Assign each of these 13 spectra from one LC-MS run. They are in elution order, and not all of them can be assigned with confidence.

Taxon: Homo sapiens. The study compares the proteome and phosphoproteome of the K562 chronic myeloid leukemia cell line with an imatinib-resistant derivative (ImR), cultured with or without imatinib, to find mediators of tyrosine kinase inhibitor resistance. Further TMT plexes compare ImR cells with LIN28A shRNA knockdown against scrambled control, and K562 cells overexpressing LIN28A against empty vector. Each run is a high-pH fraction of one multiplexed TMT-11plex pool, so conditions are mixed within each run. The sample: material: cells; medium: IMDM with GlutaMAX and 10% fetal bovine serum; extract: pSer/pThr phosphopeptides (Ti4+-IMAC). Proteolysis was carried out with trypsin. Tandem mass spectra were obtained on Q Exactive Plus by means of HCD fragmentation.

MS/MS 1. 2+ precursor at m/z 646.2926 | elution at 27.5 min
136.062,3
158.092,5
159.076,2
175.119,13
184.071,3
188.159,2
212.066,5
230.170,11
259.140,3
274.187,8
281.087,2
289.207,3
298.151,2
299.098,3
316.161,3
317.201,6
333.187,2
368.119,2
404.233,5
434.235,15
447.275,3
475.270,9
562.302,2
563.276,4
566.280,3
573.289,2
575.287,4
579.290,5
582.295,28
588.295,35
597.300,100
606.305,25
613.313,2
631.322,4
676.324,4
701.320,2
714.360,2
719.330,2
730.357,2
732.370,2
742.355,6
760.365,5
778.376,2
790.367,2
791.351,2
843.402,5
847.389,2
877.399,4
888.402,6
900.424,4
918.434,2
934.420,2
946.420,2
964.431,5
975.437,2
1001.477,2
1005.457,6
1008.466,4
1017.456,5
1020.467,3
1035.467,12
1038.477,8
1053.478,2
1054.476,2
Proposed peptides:
- [+229.1629]-SSASS[+79.9663]ETGTR - 95%
Molecular formula: C44[13C]4H84N14[15N]O24P
Protein's organism: Homo sapiens
Precursor neutral mass: 1290.571 Da
Specificity: one end was not made by the enzyme
Order not fixed by the main ion series: G8-T9
Fragment ions: {"y1+": 175.12, "y3+": 333.19, "y4+": 434.24, "y5+": 563.28, "b1+": 317.20, "b2+": 404.23, "b3+": 475.27, "b4+": 562.30, "y1-NH3+": 158.09, "y2-NH3+": 259.14, "y3-NH3+": 316.16, "y7-H3PO4+": 719.33, "y8-H3PO4+": 790.37, "y9-H3PO4+": 877.40, "b5-H3PO4+": 631.32, "b6-H3PO4+": 760.37, "b8-H3PO4+": 918.43, "a1+": 289.21, "a3+": 447.28, "prec-H3PO4++": 597.30, "internal SA": 159.08, "intact tag": 230.17}

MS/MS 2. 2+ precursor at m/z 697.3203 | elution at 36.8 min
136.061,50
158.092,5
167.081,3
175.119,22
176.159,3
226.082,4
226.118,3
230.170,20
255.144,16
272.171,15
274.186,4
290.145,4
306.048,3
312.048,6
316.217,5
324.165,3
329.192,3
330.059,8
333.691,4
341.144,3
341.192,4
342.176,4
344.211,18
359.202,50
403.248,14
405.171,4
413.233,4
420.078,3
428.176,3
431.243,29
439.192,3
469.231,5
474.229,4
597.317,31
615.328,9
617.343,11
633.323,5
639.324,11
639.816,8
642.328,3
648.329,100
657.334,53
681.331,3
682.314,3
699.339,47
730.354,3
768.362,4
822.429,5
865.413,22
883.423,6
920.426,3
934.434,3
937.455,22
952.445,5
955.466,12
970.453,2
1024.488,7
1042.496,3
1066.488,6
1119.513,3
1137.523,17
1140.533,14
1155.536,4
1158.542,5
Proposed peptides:
- [+229.1629]-NSPS[+79.9663]PQDSPR - 98%
Molecular formula: C51[13C]4H90N16[15N]O23P
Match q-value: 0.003
Protein's organism: Homo sapiens
Precursor neutral mass: 1392.626 Da
Specificity: one end was not made by the enzyme
Order not fixed by the main ion series: P3-S4, P5-Q6
Fragment ions: {"y1+": 175.12, "y2+": 272.17, "y3+": 359.20, "y4+": 474.23, "y6+": 699.34, "b1+": 344.21, "b2+": 431.24, "y1-NH3+": 158.09, "y2-NH3+": 255.14, "y3-H2O+": 341.19, "y3-NH3+": 342.18, "y6-H2O+": 681.33, "y6-NH3+": 682.31, "y7-H3PO4+": 768.36, "y8-H3PO4+": 865.41, "y9-H3PO4+": 952.45, "b2-H2O+": 413.23, "b4-H3PO4+": 597.32, "b6-H3PO4+": 822.43, "b7-H3PO4+": 937.46, "b8-H3PO4+": 1024.49, "a1+": 316.22, "a2+": 403.25, "prec-H3PO4++": 648.33, "internal PQ": 226.12, "internal PQD": 341.14, "internal PQDS": 428.18, "intact tag": 230.17}

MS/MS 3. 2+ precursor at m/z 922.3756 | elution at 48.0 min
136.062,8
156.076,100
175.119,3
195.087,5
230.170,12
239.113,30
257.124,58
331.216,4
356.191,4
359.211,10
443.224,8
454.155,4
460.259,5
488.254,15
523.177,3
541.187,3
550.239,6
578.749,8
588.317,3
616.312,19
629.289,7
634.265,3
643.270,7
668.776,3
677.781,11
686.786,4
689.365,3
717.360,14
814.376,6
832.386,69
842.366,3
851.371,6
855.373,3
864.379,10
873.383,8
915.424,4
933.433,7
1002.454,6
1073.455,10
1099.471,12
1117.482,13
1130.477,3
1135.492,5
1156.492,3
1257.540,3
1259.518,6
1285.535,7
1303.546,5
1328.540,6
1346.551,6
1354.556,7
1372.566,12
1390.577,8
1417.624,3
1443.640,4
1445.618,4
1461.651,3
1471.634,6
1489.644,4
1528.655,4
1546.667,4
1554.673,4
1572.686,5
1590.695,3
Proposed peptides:
- [+229.1629]-EEQTDTS[+79.9663]DGESVTH - 98%
Molecular formula: C67[13C]4H112N18[15N]O36P
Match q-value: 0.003
Protein's organism: Homo sapiens
Precursor neutral mass: 1842.737 Da
Specificity: one end was not made by the enzyme
Order not fixed by the main ion series: S7-D8, G9-E10
Fragment ions: {"y1+": 156.08, "y2+": 257.12, "y3+": 356.19, "y4+": 443.22, "y6+": 629.29, "b1+": 359.21, "b2+": 488.25, "b3+": 616.31, "b4+": 717.36, "b5+": 832.39, "b6+": 933.43, "y2-H2O+": 239.11, "b5-H2O+": 814.38, "b6-H2O+": 915.42, "b7-H3PO4+": 1002.45, "b8-H3PO4+": 1117.48, "b10-H3PO4+": 1303.55, "b11-H3PO4+": 1390.58, "b12-H3PO4+": 1489.64, "b13-H3PO4+": 1590.70, "a1+": 331.22, "a2+": 460.26, "a3+": 588.32, "a4+": 689.37, "prec-H3PO4++": 873.38, "intact tag": 230.17}

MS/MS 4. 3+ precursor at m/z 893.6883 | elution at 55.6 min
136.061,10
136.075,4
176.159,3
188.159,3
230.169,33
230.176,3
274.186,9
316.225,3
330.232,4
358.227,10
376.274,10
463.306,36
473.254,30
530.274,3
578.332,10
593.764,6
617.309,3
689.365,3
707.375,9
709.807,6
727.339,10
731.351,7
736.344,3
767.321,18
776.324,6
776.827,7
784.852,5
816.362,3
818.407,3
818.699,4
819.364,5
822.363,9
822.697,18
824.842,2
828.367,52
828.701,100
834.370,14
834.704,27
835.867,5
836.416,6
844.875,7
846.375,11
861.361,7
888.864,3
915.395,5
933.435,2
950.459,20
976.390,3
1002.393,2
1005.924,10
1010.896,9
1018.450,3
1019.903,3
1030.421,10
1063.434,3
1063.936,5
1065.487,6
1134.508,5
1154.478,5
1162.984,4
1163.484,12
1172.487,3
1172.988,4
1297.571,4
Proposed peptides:
- [+229.1629]-QN[+0.9840]GS[+79.9663]NDSDRY[+79.9663]SDNEEDSK[+229.1629] - 90%
Molecular formula: C94[13C]8H159N27[15N]2O51P2
Protein's organism: Homo sapiens
Precursor neutral mass: 2678.043 Da
Order not fixed by the main ion series: S4-D8, R9-S11
Fragment ions: {"y1+": 376.27, "y2+": 463.31, "y3+": 578.33, "y4+": 707.38, "y5+": 836.42, "y6+": 950.46, "y7+": 1065.49, "y10++": 776.32, "b1+": 358.23, "b2+": 473.25, "b3+": 530.27, "y4-H2O+": 689.37, "y5-H2O+": 818.41, "y6-NH3+": 933.44, "y8-H2O+": 1134.51, "y10-H2O++": 767.32, "y11-H2O++": 824.84, "b6-H3PO4+": 828.37, "b7-H3PO4+": 915.40, "b8-H3PO4+": 1030.42, "b9-H3PO4++": 593.76, "a1+": 330.23, "imm. Y": 136.08, "intact tag": 230.17, "y10++ 13C": 776.83}

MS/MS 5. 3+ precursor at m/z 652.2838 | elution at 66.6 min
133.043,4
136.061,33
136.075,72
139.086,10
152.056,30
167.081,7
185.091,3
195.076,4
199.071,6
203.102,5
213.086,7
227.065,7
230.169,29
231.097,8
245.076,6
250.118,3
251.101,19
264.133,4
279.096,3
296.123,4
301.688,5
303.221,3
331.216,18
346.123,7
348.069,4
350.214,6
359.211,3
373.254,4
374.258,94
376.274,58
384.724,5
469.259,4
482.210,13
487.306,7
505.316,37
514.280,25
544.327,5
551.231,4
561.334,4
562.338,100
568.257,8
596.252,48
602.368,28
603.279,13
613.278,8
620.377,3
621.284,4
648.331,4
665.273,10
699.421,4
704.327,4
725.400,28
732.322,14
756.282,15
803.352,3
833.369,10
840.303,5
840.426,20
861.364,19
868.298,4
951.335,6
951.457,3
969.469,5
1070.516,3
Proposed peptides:
- [+229.1629]-TC[+47.9847]NC[+57.0215]ETEDYGEK[+229.1629] - 90%
Molecular formula: C72[13C]8H125N17[15N]2O33S2
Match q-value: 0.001
Protein's organism: Homo sapiens
Precursor neutral mass: 1953.830 Da
Order not fixed by the main ion series: none
Fragment ions: {"y1+": 376.27, "y2+": 505.32, "y3+": 562.34, "y4+": 725.40, "y5+": 840.43, "y6+": 969.47, "y7+": 1070.52, "b1+": 331.22, "b2+": 482.21, "b3+": 596.25, "b4+": 756.28, "y2-H2O+": 487.31, "y3-H2O+": 544.33, "y6-H2O+": 951.46, "b5-NH3+": 868.30, "a1+": 303.22, "a3+": 568.26, "internal ET-CO": 203.10, "internal ET-H2O": 213.09, "internal ED-H2O": 227.07, "internal ET": 231.10, "internal ED": 245.08, "internal DY-CO": 251.10, "internal DY": 279.10, "internal TED": 346.12, "imm. C(cam)": 133.04, "imm. Y": 136.08, "intact tag": 230.17}

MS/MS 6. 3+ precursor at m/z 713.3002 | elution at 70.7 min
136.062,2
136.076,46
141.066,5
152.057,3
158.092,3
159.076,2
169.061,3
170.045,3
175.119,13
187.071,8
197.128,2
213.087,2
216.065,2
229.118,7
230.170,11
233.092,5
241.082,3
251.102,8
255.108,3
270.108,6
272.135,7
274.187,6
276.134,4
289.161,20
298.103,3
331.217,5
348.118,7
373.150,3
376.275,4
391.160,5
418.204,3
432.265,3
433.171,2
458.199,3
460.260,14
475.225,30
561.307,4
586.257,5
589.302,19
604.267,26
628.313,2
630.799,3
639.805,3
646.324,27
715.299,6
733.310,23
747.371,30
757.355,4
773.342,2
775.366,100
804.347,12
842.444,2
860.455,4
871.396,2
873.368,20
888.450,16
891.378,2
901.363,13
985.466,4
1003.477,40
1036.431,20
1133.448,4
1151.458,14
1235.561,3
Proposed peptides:
- [+229.1629]-TEEGEIDYS[+79.9663]AEEGENR at M+1 - 99%
Molecular formula: C81[13C]4H131N21[15N]O40P
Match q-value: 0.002
Protein's organism: Homo sapiens
Precursor neutral mass: 2136.879 Da (M+1 peak)
Order not fixed by the main ion series: Y8-S9
Fragment ions: {"y1+": 175.12, "y2+": 289.16, "y3+": 418.20, "y4+": 475.23, "y5+": 604.27, "y6+": 733.31, "y7+": 804.35, "b1+": 331.22, "b2+": 460.26, "b3+": 589.30, "b4+": 646.32, "b5+": 775.37, "b6+": 888.45, "b7+": 1003.48, "y1-NH3+": 158.09, "y2-NH3+": 272.14, "y4-NH3+": 458.20, "y5-H2O+": 586.26, "y6-H2O+": 715.30, "y8-H3PO4+": 873.37, "y9-H3PO4+": 1036.43, "y10-H3PO4+": 1151.46, "b4-H2O+": 628.31, "b5-H2O+": 757.36, "b7-H2O+": 985.47, "b9-H3PO4+": 1235.56, "a2+": 432.27, "a3+": 561.31, "a5+": 747.37, "a6+": 860.46, "internal EG-CO": 159.08, "internal EG-H2O": 169.06, "internal EG": 187.07, "internal ID": 229.12, "imm. Y": 136.08, "intact tag": 230.17}

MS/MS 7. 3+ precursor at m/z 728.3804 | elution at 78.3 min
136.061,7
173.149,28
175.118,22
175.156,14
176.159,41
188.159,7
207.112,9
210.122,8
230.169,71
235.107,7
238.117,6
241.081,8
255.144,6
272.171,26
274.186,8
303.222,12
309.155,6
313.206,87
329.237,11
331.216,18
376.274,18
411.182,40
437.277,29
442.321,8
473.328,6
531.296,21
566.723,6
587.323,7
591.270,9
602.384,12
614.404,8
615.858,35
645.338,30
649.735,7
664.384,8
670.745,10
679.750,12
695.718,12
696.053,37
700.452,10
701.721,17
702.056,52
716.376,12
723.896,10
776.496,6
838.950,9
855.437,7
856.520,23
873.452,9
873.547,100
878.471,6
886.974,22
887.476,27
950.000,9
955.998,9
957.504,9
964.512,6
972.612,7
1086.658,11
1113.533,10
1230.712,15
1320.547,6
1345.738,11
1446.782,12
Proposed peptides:
- [+229.1629]-T[+79.9663]PTQTN[+0.9840]GSNVPFK[+229.1629]PR - 90%
Molecular formula: C87[13C]8H154N23[15N]2O31P
Protein's organism: Homo sapiens
Precursor neutral mass: 2182.119 Da
Order not fixed by the main ion series: P2-Q4, G7-S8, F12-K13
Fragment ions: {"y1+": 175.12, "y2+": 272.17, "y4+": 776.50, "y5+": 873.55, "y5++": 437.28, "y6+": 972.61, "y7+": 1086.66, "y9+": 1230.71, "y9++": 615.86, "y10+": 1345.74, "y11+": 1446.78, "y11++": 723.90, "y14++": 886.97, "b1+": 411.18, "y2-NH3+": 255.14, "y5-NH3+": 856.52, "b3-H2O+": 591.27, "b6-H3PO4+": 855.44, "b9-H3PO4+": 1113.53, "prec-H3PO4+++": 695.72, "internal PFK[+229.1629]": 602.38, "intact tag": 230.17, "y14++ 13C": 887.48}

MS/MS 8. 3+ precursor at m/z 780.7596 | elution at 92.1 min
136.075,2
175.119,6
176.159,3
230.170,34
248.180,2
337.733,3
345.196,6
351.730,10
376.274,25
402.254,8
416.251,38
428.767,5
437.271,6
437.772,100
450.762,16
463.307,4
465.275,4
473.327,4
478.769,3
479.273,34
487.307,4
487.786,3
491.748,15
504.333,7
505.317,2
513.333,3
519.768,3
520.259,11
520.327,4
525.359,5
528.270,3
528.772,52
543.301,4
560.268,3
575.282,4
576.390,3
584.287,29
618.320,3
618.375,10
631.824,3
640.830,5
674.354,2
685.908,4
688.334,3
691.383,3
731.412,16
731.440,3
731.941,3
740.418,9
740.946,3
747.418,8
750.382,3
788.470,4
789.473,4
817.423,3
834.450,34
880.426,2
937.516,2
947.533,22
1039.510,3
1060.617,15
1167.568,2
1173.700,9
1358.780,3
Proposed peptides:
- [+229.1629]-DK[+229.1629]EC[+47.9847]GQLLISENQK[+229.1629] - 90%
Molecular formula: C90[13C]12H173N22[15N]3O34S
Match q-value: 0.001
Protein's organism: Homo sapiens
Precursor neutral mass: 2339.257 Da
Order not fixed by the main ion series: none
Fragment ions: {"y1+": 376.27, "y2+": 504.33, "y3+": 618.38, "y4+": 747.42, "y5+": 834.45, "y6+": 947.53, "y7+": 1060.62, "y8+": 1173.70, "y10+": 1358.78, "b1+": 345.20, "b2++": 351.73, "b3++": 416.25, "b4++": 491.75, "b5+": 1039.51, "b5++": 520.26, "b6+": 1167.57, "b6++": 584.29, "b7++": 640.83, "y2-NH3+": 487.31, "y5-NH3+": 817.42, "b6-H2O++": 575.28, "b7-H2O++": 631.82, "intact tag": 230.17}

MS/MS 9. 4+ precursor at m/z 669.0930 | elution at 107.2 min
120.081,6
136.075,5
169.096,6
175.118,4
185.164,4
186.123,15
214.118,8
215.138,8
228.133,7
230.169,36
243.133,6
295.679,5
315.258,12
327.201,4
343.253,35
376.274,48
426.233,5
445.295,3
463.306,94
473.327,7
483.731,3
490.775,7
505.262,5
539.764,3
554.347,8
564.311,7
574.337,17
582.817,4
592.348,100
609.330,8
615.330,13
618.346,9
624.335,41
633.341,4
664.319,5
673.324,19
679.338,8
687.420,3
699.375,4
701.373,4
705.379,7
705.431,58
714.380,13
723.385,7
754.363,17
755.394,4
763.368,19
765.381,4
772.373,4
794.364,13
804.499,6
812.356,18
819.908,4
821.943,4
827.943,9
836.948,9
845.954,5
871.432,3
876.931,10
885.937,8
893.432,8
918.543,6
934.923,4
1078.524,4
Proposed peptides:
- [+229.1629]-LPNNS[+79.9663]SRPST[+79.9663]PTINVLESK[+229.1629] at M+1 - 65%
- [+229.1629]-LPNNSS[+79.9663]RPST[+79.9663]PTINVLESK[+229.1629] at M+1 - 20%
- [+229.1629]-LPNNS[+79.9663]SRPS[+79.9663]TPTINVLESK[+229.1629] at M+1 - 5%
Protein's organism: Homo sapiens
Precursor neutral mass: 2672.343 Da (M+1 peak)
Fragment ions (top candidate): {"y1+": 376.27, "y2+": 463.31, "y3+": 592.35, "y4+": 705.43, "y5+": 804.50, "y6+": 918.54, "b1+": 343.25, "b3+": 554.35, "b7+": 1078.52, "b7++": 539.76, "b14++": 934.92, "y2-H2O+": 445.30, "y3-H2O+": 574.34, "y4-H2O+": 687.42, "b7-H3PO4++": 490.78, "b9-H3PO4++": 582.82, "b10-H3PO4++": 673.32, "b12-H3PO4++": 772.37, "b12-H2O++": 812.36, "b14-H3PO4++": 885.94, "a1+": 315.26, "internal NV-CO": 186.12, "internal NV": 214.12, "internal TI": 215.14, "internal IN": 228.13, "internal LE": 243.13, "internal INV": 327.20, "internal PTIN": 426.23, "intact tag": 230.17}

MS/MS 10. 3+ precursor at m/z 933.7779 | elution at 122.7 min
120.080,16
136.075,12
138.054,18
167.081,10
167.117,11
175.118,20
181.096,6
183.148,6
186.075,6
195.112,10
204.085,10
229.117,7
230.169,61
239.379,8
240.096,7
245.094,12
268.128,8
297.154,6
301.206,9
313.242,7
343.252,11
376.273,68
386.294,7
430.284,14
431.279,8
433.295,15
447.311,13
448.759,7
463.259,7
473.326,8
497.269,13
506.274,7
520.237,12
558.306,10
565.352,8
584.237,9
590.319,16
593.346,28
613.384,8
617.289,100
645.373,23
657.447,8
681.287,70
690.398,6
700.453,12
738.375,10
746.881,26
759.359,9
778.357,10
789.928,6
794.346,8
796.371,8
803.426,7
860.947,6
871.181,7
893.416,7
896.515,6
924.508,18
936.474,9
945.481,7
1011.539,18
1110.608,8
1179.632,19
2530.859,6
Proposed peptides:
- [+229.1629]-LSYPPHSVS[+79.9663]PTDINTSLPPM[+15.9949]SSF - 99%
Molecular formula: C119[13C]4H189N27[15N]O42PS
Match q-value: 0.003
Protein's organism: Homo sapiens
Precursor neutral mass: 2798.312 Da
Specificity: one end was not made by the enzyme
Order not fixed by the main ion series: P5-H6, S9-L17, P19-F23
Fragment ions: {"y5+": 584.24, "y6+": 681.29, "b1+": 343.25, "b2+": 430.28, "b3+": 593.35, "b4+": 690.40, "b6+": 924.51, "b7+": 1011.54, "b7++": 506.27, "b8+": 1110.61, "y5-CH4SO+": 520.24, "y6-CH4SO+": 617.29, "b7-H2O++": 497.27, "b9-H3PO4+": 1179.63, "b9-H3PO4++": 590.32, "b12-H3PO4++": 746.88, "b13-H3PO4++": 803.43, "a3+": 565.35, "a6+": 896.52, "imm. F": 120.08, "imm. Y": 136.08, "intact tag": 230.17}

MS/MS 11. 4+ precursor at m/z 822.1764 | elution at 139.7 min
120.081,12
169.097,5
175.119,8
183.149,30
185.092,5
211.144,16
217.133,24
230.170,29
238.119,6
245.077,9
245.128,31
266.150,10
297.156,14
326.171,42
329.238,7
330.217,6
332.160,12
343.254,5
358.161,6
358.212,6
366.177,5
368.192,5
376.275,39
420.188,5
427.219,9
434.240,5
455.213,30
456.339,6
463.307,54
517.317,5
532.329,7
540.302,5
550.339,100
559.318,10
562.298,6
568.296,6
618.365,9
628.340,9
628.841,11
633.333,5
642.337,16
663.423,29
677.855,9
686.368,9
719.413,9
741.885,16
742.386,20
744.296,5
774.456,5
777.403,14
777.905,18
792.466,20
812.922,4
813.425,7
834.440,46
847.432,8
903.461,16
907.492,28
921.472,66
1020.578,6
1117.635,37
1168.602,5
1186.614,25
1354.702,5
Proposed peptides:
- [+229.1629]-VSTTTDSPVS[+79.9663]PAQAASPFIPLDELSSK[+229.1629] at M+2 - 98%
Molecular formula: C136[13C]8H234N31[15N]2O51P
Protein's organism: Homo sapiens
Precursor neutral mass: 3284.676 Da (M+2 peak)
Order not fixed by the main ion series: S2-T3, P8-I19
Fragment ions: {"y1+": 376.28, "y2+": 463.31, "y3+": 550.34, "y4+": 663.42, "y5+": 792.47, "y6+": 907.49, "y7+": 1020.58, "y8+": 1117.64, "y8++": 559.32, "b1+": 329.24, "b3+": 517.32, "b4+": 618.37, "b5+": 719.41, "b6+": 834.44, "b7+": 921.47, "y3-H2O+": 532.33, "y5-H2O+": 774.46, "b7-H2O+": 903.46, "b10-H3PO4+": 1186.61, "b12-H3PO4+": 1354.70, "internal PA": 169.10, "internal IP-CO": 183.15, "internal SP": 185.09, "internal IP": 211.14, "internal PF-CO": 217.13, "internal DE": 245.08, "internal PF": 245.13, "internal PAQ": 297.16, "internal PLD": 326.17, "internal SPF": 332.16, "internal LDE": 358.16, "internal PFI": 358.21, "internal PAQA": 368.19, "internal PLDE": 455.21, "internal PLDEL": 568.30, "imm. F": 120.08, "intact tag": 230.17}

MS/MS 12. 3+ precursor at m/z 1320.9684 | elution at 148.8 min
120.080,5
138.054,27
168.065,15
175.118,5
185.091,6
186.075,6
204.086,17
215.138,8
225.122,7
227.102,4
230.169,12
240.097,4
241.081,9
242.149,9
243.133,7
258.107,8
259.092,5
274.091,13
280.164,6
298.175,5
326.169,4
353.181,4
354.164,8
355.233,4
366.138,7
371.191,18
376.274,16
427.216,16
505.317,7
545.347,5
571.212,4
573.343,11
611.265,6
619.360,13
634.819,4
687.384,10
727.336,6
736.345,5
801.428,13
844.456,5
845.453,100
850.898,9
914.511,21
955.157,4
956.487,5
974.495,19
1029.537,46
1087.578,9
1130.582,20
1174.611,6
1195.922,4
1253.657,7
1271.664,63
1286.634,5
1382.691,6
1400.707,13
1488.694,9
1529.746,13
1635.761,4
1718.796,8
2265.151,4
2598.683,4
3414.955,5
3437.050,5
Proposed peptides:
- [+229.1629]-ETINNLDTS[+79.9663]SSDFTILQEIEEPSLEPENEK[+229.1629] at M+1 - 40%
- [+229.1629]-ETINNLDTSS[+79.9663]SDFTILQEIEEPSLEPENEK[+229.1629] at M+1 - 35%
- [+229.1629]-ETINNLDTSSS[+79.9663]DFTILQEIEEPSLEPENEK[+229.1629] at M+1 - 25%
Protein's organism: Homo sapiens
Precursor neutral mass: 3959.883 Da (M+1 peak)
Fragment ions (top candidate): {"y1+": 376.27, "y2+": 505.32, "y3+": 619.36, "y5+": 845.45, "y6+": 974.50, "y7+": 1087.58, "y8+": 1174.61, "y9+": 1271.66, "y10+": 1400.71, "y11+": 1529.75, "b3+": 573.34, "b4+": 687.38, "b5+": 801.43, "b6+": 914.51, "b7+": 1029.54, "b8+": 1130.58, "y6-H2O+": 956.49, "y9-H2O+": 1253.66, "y10-H2O+": 1382.69, "b10-H3PO4+": 1286.63, "b12-H3PO4+": 1488.69, "b13-H3PO4+": 1635.76, "a3+": 545.35, "internal PS": 185.09, "internal TI": 215.14, "internal EI-H2O": 225.12, "internal EP": 227.10, "internal QE-H2O": 240.10, "internal EE-H2O": 241.08, "internal LQ": 242.15, "internal EI": 243.13, "internal QE": 258.11, "internal EE": 259.09, "internal PSL-H2O": 280.16, "internal PSL": 298.18, "internal LQE-H2O": 353.18, "internal ILQ": 355.23, "internal LQE": 371.19, "internal EPSL": 427.22, "imm. F": 120.08, "intact tag": 230.17}

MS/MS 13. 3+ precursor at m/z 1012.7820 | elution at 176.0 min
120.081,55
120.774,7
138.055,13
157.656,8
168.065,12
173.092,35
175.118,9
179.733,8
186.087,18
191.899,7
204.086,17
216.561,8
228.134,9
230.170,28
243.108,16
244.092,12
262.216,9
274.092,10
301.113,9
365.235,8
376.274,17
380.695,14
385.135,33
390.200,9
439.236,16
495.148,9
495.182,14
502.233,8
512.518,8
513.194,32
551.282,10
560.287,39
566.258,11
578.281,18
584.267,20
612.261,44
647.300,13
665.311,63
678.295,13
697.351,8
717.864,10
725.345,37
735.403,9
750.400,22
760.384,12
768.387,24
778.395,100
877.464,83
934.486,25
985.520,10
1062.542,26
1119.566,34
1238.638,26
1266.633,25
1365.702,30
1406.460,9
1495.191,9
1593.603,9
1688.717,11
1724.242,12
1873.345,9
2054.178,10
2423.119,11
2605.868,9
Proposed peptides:
- [+229.1629]-C[+57.0215]STSLVGQGFVPDGDQVLC[+57.0215]QGC[+57.0215]S[+79.9663]QAG - 90%
Molecular formula: C118[13C]4H196N34[15N]O47PS3
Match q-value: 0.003
Protein's organism: Homo sapiens
Precursor neutral mass: 3035.324 Da
Specificity: one end was not made by the enzyme
Order not fixed by the main ion series: S2-T3, P12-G26
Fragment ions: {"b1+": 390.20, "b3+": 578.28, "b4+": 665.31, "b5+": 778.40, "b6+": 877.46, "b7+": 934.49, "b8+": 1062.54, "b9+": 1119.57, "b10+": 1266.63, "b11+": 1365.70, "b4-H2O+": 647.30, "b5-H2O+": 760.38, "a5+": 750.40, "a10+": 1238.64, "internal GQG": 243.11, "internal GDQ": 301.11, "internal PDGD": 385.14, "internal PDGDQ": 513.19, "internal PDGDQV": 612.26, "imm. F": 120.08, "intact tag": 230.17}